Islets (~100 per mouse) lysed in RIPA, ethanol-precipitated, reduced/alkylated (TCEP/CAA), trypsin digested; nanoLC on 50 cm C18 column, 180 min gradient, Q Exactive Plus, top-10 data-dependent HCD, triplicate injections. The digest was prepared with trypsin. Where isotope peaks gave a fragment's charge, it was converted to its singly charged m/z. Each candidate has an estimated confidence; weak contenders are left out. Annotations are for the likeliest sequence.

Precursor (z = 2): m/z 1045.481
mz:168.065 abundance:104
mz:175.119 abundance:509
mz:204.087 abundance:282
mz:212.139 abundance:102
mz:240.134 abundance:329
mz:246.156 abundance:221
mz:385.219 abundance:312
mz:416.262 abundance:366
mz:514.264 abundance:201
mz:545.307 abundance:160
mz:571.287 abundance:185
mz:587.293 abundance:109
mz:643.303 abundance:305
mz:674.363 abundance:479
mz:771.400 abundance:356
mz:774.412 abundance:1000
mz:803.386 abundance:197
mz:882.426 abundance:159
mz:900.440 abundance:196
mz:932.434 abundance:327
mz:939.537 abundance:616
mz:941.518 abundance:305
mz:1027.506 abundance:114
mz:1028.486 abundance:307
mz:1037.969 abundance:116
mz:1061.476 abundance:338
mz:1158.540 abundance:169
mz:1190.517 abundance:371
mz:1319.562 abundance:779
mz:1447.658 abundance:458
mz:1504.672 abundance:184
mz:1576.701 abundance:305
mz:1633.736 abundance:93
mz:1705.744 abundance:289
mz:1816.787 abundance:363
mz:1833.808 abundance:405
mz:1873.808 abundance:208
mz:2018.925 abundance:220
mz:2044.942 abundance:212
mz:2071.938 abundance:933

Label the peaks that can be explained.
175.12 [y1]; 240.13 [b2-NH3]; 246.16 [y2]; 385.22 [b3]; 416.26 [y4]; 514.26 [b4]; 545.31 [y5]; 643.30 [b5]; 771.40 [b6]; 803.39 [y7]; 882.43 [b7-H2O]; 900.44 [b7]; 932.43 [y8]; 1061.48 [y9]; 1190.52 [y10]; 1319.56 [y11]; 1447.66 [y12]; 1576.70 [y13]; 1705.74 [y14]; 1816.79 [y15-NH3]; 1833.81 [y15]

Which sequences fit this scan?
* (+57.02)-AKQEEKEEEEEEEAVAR, good